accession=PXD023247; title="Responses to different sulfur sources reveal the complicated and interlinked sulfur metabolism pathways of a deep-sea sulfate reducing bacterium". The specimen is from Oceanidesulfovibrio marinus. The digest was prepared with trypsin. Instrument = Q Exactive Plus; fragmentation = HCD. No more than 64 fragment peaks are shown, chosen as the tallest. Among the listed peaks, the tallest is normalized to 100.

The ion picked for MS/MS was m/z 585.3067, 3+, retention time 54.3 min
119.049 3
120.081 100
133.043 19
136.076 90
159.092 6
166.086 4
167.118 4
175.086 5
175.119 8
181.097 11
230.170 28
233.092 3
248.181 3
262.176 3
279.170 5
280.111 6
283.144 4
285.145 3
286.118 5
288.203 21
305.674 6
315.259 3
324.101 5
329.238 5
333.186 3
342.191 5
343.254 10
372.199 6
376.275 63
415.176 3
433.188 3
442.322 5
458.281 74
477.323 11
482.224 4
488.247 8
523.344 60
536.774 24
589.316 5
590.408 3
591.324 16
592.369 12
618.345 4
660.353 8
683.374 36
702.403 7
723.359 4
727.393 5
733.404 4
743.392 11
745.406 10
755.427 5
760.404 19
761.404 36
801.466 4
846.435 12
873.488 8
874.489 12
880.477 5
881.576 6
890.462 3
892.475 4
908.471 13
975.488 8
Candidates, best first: {"(tmt)-IDW(ox)TFYC(cam)FK(tmt)": "90%"}
Modifications: a TMT 6/10/11-plex tag on the N-terminus, oxidation on W3, carbamidomethylation on C7 and a TMT 6/10/11-plex tag on K9
Chemical formula: C79[13C]8H122N14[15N]2O20S
Mass error: +1.8 ppm
Share of listed intensity explained: 67%
Bond coverage: 8 of 8
Organism: Oceanidesulfovibrio marinus
Observed mass: 1752.898 Da
Annotated peaks: 120.081 imm(F), 136.076 imm(Y), 458.281 b2, 376.275 y1, 523.344 y2, 761.404 b4, 683.374 y3, 230.170 intact tag, 133.043 imm(C(cam)), 908.471 b5, 846.435 y4, 743.392 b4-H2O, 343.254 b1, 660.353 b3, 159.092 imm(W), 342.191 y3^2+, 880.477 a5, 324.101 int. YC(cam), 733.404 a4, 890.462 b5-H2O, 315.259 a1, 262.176 y2^2+